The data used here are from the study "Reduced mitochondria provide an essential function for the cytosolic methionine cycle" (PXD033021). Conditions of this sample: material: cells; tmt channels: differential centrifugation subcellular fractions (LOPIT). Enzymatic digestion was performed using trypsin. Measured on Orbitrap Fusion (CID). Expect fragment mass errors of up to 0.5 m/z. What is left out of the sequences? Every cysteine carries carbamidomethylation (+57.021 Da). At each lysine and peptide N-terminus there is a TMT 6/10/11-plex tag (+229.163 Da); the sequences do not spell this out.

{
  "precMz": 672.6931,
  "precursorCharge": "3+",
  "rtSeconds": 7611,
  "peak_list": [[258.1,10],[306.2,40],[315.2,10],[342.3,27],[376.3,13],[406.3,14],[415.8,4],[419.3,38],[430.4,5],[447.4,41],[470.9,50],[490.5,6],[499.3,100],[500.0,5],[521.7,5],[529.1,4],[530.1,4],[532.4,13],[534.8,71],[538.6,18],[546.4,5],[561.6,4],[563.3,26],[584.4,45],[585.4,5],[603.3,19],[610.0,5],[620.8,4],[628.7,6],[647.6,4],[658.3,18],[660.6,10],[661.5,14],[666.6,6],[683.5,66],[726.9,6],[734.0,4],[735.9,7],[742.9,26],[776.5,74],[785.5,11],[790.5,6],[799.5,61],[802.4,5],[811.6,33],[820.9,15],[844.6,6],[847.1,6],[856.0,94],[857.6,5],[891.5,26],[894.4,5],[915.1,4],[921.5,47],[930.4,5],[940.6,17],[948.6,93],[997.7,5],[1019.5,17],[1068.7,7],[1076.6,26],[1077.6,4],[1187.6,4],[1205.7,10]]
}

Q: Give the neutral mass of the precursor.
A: 2015.057 Da, where the mass equals 3 times (m/z − 1.00728).

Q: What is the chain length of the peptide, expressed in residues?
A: Number of residues: 17.

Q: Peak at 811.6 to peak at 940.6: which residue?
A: Measured gap 129.0 versus residue mass 129.0: a match to glutamate (E).

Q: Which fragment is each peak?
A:
| m/z | ion |
|---|---|
| 306.2 | y2 |
| 419.3 | y3 |
| 532.4 | y4 |
| 661.5 | y5 |
| 776.5 | y6 |
| 891.5 | y7 |
| 948.6 | y8 |
| 1019.5 | y9 |
| 1076.6 | y10 |
| 538.6 | y10++ |
| 1205.7 | y11 |
| 603.3 | y11++ |
| 844.6 | y16++ |
| 584.4 | b4 |
| 683.5 | b5 |
| 342.3 | b5++ |
| 811.6 | b6 |
| 406.3 | b6++ |
| 940.6 | b7 |
| 470.9 | b7++ |
| 997.7 | b8 |
| 499.3 | b8++ |
| 1068.7 | b9 |
| 534.8 | b9++ |
| 563.3 | b10++ |
| 620.8 | b11++ |
| 742.9 | b13++ |
| 799.5 | b14++ |
| 856.0 | b15++ |
| 921.5 | b16++ |
| 1187.6 | y11-H2O |
| 658.3 | y12-H2O++ |
| 490.5 | b8-H2O++ |
| 734.0 | b13-H2O++ |
| 790.5 | b14-H2O++ |
| 847.1 | b15-H2O++ |
| 585.4 | b4 M+1 |
| 1077.6 | y10 M+1 |

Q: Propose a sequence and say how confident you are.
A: {"VAALVQEGAGDDELLMR": "99%"}

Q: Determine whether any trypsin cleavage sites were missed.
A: Missed cleavages: none.

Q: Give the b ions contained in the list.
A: b4, b5, b6, b7, b8, b9, b10, b11, b13, b14, b15 and b16.

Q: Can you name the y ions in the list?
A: y2, y3, y4, y5, y6, y7, y8, y9, y10, y11 and y16.

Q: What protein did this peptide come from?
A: WD40 repeat protein (PAPYR_4165, A0ABQ8UMS2), residues 332 to 348.